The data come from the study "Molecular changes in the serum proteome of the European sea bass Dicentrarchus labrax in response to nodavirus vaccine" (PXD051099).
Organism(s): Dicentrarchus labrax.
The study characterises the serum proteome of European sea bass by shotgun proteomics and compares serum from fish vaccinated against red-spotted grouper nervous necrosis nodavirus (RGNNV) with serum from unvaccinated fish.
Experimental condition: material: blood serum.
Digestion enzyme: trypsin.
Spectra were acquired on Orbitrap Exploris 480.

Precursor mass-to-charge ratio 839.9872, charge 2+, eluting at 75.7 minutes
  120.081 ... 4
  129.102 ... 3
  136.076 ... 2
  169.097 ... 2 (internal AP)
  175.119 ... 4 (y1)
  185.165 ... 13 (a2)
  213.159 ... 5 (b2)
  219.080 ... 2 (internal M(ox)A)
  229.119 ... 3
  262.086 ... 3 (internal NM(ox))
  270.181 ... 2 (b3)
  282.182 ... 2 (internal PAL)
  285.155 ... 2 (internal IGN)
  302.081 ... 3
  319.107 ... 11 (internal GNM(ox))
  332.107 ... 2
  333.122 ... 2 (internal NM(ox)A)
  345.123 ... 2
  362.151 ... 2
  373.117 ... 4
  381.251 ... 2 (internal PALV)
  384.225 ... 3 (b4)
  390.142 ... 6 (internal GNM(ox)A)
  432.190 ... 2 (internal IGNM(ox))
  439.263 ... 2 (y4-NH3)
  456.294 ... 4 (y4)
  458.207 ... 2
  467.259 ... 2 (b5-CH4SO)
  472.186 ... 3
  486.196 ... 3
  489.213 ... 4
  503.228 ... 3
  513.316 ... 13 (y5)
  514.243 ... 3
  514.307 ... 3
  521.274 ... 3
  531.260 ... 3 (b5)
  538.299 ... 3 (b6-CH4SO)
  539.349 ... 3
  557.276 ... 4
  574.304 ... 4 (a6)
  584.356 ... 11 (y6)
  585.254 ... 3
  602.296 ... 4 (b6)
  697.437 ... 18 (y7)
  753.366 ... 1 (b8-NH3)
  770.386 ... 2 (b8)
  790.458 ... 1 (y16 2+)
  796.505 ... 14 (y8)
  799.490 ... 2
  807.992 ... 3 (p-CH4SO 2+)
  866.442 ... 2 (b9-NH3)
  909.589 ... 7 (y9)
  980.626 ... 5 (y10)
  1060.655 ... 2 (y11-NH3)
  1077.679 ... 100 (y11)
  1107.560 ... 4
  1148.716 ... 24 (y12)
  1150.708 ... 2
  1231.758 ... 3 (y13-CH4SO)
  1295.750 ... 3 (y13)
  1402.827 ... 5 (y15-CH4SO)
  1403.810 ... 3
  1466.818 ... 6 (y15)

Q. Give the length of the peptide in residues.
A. Residue count: 17.

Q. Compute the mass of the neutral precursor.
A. Neutral mass = 2 × (m/z − 1.00728) = 1677.960 Da.

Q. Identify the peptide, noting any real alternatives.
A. VIGNM(ox)APALVLAGPALR
Confidence: near certain, 99%
Runners-up: n/a

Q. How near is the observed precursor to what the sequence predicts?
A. The calculated m/z is 839.9873, so the error is -0.1 ppm.